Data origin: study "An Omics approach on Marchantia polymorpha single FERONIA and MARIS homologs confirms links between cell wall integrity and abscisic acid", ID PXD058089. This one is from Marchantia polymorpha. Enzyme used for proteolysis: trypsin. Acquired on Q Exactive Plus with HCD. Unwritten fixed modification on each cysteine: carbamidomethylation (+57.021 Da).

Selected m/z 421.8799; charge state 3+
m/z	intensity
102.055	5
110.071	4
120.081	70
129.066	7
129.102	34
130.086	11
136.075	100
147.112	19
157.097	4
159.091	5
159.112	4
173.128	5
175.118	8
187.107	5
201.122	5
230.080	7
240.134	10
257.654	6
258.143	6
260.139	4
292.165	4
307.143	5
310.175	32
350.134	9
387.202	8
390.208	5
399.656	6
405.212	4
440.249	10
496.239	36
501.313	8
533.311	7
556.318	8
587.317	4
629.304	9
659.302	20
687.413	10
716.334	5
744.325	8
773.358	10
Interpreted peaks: 147.112 is y1 +K | 310.175 is y2 +Y | 496.239 is y4 +GE | 659.302 is y5 +Y | 258.143 is b2 +EK | 129.102 is y1-H2O | 130.086 is y1-NH3 | 292.165 is y2-H2O | 240.134 is b2-H2O | 440.249 is b4-H2O | 587.317 is b5-H2O | 102.055 is a1 | 173.128 is internal TV-CO | 201.122 is internal TV | 350.134 is internal YGE | 120.081 is imm F | 136.075 is imm Y
Candidate: EKTVFYGEYK (99%)
Modifications: none
Monoisotopic mass: 1262.6183 Da
Error: -0.3 ppm
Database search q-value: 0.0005
Protein: Pectinesterase (AXG93_2931s1060, A0A176VVN6)
Taxon: Marchantia polymorpha
Measured neutral mass: 1262.618 Da